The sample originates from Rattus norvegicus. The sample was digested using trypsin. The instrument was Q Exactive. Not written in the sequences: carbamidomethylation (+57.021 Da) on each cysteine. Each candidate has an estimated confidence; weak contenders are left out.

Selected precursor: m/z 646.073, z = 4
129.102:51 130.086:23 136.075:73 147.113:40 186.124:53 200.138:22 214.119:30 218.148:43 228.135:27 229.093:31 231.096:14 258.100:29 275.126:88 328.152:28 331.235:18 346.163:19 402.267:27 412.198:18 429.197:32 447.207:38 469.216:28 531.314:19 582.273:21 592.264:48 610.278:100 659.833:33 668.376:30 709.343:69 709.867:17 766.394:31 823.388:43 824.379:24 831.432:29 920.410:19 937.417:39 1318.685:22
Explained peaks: y1 +K = 147.113, y2 +A = 218.148, y3 +L = 331.235, y4 +A = 402.267, y5 +E = 531.314, y6 +H = 668.376, y7 +Y = 831.432, y11 = 1318.685, y11(2+) = 659.833, y13(2+) +NV = 766.394, b2 +HH = 275.126, b3 +A = 346.163, b4 +T = 447.207, b5 +Y = 610.278, b6 +V = 709.343, b7 +N = 823.388, b7(2+) = 412.198, b8 +N = 937.417, b8(2+) = 469.216, y1-18 = 129.102, y1-17 = 130.086, y2-18 = 200.138, b3-18 = 328.152, b4-18 = 429.197, b5-18 = 592.264, b8-17 = 920.410, internal VN-28 = 186.124, internal VN = 214.119, internal NL = 228.135, internal NN = 229.093, internal TE = 231.096, immonium Y = 136.075
Peptide candidates:
1. HHATYVNNLNVTEEKYHEALAK (secure, 99%)
Modified residues: none; Share of listed intensity explained: 93%; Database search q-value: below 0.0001; Source protein: Superoxide dismutase [Mn], mitochondrial (Sod2, P07895); Taxon: Rattus norvegicus; Measured neutral mass: 2580.263 Da; Residues whose order the peaks leave open: N10-V11, T12-K15